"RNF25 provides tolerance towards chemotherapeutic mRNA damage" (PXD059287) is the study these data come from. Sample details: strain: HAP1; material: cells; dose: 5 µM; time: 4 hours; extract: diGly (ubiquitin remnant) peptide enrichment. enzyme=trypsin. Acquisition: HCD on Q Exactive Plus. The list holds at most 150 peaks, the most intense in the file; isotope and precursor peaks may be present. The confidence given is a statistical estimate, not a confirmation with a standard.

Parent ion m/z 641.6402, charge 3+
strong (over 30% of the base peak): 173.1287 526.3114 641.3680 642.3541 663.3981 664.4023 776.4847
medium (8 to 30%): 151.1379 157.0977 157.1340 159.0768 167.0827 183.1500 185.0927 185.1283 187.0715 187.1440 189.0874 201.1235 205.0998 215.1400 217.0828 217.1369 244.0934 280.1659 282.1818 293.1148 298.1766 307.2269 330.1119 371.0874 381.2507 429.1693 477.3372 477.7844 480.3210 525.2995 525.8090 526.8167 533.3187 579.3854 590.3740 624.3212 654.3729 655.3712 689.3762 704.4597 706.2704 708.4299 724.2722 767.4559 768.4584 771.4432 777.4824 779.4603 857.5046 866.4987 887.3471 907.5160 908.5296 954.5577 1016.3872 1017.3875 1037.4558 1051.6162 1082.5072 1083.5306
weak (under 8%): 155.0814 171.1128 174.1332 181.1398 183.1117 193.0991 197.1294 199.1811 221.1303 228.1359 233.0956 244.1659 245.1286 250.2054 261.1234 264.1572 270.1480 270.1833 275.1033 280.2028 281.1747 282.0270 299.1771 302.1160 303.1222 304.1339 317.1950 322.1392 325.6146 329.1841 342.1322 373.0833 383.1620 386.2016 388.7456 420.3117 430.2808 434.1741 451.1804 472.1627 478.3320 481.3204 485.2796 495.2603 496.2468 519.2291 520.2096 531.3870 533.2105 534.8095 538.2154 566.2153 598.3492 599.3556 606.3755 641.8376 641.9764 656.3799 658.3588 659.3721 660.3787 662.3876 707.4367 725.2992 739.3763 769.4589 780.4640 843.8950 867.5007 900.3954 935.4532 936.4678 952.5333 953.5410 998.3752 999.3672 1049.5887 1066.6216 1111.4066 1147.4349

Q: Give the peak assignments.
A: y1 = 151.1379, y2 = 250.2054, y3 = 307.2269, y4 = 420.3117, y5 = 477.3372, y6 = 606.3755, y7 = 663.3981, y8 = 776.4847, y8 2+ = 388.7456, y9 = 907.5160, b2 = 159.0768, b3 = 322.1392, b4 = 451.1804, b5 = 538.2154, b7 = 724.2722, b8 = 887.3471, b9 = 1016.3872, b10 = 1147.4349, b3-H2O = 304.1339, b5-H2O = 520.2096, b7-H2O = 706.2704, b9-H2O = 998.3752, internal-GLG = 228.1359, internal-GEG = 244.0934, internal-LGV = 270.1833, y7 isotope = 664.4023, y8 isotope = 777.4824, b9 isotope = 1017.3875

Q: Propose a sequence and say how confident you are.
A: TGYESGEYEMLGEGLGVK(+4.03) (0.99)